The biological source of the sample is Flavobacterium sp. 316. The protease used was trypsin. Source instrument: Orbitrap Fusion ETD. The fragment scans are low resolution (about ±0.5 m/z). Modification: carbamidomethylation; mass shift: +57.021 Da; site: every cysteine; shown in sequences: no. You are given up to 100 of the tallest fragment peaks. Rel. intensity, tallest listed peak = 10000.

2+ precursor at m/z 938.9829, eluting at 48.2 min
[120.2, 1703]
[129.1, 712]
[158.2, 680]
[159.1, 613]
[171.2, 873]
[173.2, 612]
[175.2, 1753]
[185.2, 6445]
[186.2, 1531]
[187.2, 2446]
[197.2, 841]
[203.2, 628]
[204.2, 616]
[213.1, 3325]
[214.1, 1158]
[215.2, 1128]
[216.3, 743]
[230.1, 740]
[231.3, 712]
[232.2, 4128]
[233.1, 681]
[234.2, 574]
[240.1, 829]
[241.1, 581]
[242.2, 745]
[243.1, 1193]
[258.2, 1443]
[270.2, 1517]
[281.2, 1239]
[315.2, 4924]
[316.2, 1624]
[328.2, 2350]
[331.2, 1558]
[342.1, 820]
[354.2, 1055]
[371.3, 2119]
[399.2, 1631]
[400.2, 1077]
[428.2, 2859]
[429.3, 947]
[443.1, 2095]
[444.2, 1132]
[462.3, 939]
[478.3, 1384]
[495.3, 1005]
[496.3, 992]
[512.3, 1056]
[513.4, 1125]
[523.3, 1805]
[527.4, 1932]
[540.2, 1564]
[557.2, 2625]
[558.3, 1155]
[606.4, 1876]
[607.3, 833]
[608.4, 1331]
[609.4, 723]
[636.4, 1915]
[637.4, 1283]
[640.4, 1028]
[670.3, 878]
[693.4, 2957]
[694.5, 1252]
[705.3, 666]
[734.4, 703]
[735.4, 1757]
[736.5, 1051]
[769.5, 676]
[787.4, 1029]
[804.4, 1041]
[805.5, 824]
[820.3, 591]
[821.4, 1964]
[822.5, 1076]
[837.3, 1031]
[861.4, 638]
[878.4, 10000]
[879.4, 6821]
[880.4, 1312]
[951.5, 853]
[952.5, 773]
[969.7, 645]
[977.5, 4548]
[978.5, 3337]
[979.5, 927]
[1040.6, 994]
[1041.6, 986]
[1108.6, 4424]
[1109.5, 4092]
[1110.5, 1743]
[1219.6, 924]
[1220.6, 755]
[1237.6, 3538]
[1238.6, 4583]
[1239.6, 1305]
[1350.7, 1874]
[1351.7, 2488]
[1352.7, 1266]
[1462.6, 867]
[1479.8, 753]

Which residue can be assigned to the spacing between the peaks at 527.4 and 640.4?
That is a gap of 113.0, so it matches leucine or isoleucine (L/I) (residue mass 113.1).

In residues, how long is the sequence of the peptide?
Number of residues: 18.

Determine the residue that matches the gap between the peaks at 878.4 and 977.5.
The gap amounts to 99.1; the matching residue is valine (V) at residue mass 99.1.

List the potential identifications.
1. VIGEQLEMVGQSGAFVGR	secure, 99%

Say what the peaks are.
878.4 -> y9; 879.4 -> y9+i; 185.2 -> a2; 977.5 -> y10; 1108.6 -> y11; 232.2 -> y2; 1237.6 -> y12; 978.5 -> y10+i; 213.1 -> b2; 693.4 -> y7; 371.3 -> a4; 821.4 -> y8; 527.4 -> b5; 606.4 -> y6; 1350.7 -> y13; 175.2 -> y1; 120.2 -> imm F; 399.2 -> b4; 331.2 -> y3; 270.2 -> b3; 478.3 -> y4; 694.5 -> y7+i; 822.5 -> y8+i; 804.4 -> y8-NH3 or y15(2+); 640.4 -> b6; 1219.6 -> y12-H2O; 607.3 -> y6+i; 242.2 -> a3; 158.2 -> y1-NH3; 769.5 -> b7; 861.4 -> y9-NH3

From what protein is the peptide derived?
Carbohydrate-binding family 6 protein (NU08_3368, A0A444VW41, Flavobacterium anhuiense), residues 280 to 297 (not unique: other genes encoding it, 2).

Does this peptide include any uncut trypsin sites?
No missed cleavages.

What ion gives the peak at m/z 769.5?
m/z 769.5 is b7: the first 7 residues (VIGEQLE), charge 1+.

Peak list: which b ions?
b2, b3, b4, b5, b6 and b7.